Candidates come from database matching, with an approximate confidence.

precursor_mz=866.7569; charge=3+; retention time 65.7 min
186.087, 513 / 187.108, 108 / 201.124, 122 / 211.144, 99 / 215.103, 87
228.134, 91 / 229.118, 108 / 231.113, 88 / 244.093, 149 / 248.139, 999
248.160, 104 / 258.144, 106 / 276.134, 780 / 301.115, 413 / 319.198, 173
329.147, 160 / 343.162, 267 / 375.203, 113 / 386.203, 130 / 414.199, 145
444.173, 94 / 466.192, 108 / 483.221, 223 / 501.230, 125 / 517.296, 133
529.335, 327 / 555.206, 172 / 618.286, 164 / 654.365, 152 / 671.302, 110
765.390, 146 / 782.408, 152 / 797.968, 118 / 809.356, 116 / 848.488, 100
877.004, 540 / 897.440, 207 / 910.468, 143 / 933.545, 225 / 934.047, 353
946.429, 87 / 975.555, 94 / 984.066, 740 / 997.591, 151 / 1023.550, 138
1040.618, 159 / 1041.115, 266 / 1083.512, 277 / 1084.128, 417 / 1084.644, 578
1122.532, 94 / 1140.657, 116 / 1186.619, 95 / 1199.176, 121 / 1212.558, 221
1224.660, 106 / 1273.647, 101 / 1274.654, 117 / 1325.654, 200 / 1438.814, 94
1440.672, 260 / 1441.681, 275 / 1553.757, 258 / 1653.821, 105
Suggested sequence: (+57.02)-FAVQDVNDVLDLEWDQHLEQK
Confidence in the match: more likely than not
Neutral mass: 2597.249 Da
Annotation:
248.139 a2
258.144 y2-NH3
276.134 b2
329.147 int DVN
343.162 int VQD
375.203 b3
386.203 y3-H2O
414.199 int AVQD
444.173 int DVND
517.296 y4
618.286 b5
654.365 y5
765.390 y6-NH3
782.408 y6
897.440 y7
946.429 b8
1083.512 y8
1212.558 y9
1325.654 y10
1440.672 y11
1441.681 y11 isotope
1553.757 y12

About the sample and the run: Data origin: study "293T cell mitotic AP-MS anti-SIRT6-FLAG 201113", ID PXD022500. The sample derives from Homo sapiens. Sample conditions: strain: HEK293T; material: cells; treatment: paclitaxel (mitotic arrest); time: mitosis; medium: DMEM with 10% fetal bovine serum; extract: anti-FLAG immunoprecipitation, in-gel digest. Digestion protease: trypsin. The spectra come from Q Exactive HF, and fragmentation was by HCD.